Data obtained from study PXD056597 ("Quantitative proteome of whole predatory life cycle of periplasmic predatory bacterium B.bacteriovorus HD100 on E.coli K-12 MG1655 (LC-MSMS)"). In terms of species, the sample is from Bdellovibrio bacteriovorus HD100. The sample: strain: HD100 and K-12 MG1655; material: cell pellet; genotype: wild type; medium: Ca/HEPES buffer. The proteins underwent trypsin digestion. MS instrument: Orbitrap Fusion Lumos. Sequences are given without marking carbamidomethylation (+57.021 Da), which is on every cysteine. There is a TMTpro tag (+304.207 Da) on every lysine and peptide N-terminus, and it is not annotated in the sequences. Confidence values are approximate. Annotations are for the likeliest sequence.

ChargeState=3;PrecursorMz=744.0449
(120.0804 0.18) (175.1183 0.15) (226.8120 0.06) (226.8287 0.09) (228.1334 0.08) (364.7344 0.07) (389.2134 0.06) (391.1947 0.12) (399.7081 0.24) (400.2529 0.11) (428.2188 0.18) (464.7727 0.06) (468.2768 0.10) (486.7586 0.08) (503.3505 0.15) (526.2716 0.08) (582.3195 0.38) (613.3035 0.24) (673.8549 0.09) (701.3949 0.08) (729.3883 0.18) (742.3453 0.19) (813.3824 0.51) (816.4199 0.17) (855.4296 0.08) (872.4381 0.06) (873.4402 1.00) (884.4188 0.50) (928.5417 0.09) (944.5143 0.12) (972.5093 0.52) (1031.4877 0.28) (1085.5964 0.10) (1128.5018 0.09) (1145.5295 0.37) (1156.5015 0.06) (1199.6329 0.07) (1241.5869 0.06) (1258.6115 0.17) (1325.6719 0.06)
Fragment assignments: imm. F 120.0804, y1 175.1183, internal LN 228.1334, y3 389.2134, internal FSGV 391.1947, b1 468.2768, y4 526.2716, b2 582.3195, y5 613.3035, a3 701.3949, b3 729.3883, y6 742.3453, y7 813.3824, b4 816.4199, b5-H2O 855.4296, b5 873.4402, y8 884.4188, a6 944.5143, b6 972.5093, y9 1031.4877, b7 1085.5964, y10-NH3 1128.5018, y10 1145.5295, b8 1199.6329, y11-NH3 1241.5869, y11 1258.6115
Sequences that fit:
1) YNFSGVLNFAAESHVDR: 99%
Modified residues: only the fixed ones | Theoretical neutral mass: 2229.1139 Da | Precursor mass error: -0.5 ppm | Explained intensity: 81% | Bonds covered: 15 of 16 | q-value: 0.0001 | Source protein: dTDP-glucose 4,6-dehydratase (rmlB, Q6MLY4) | Position in protein: 79-95 | Protein's organism: Bdellovibrio bacteriovorus | Precursor neutral mass: 2229.113 Da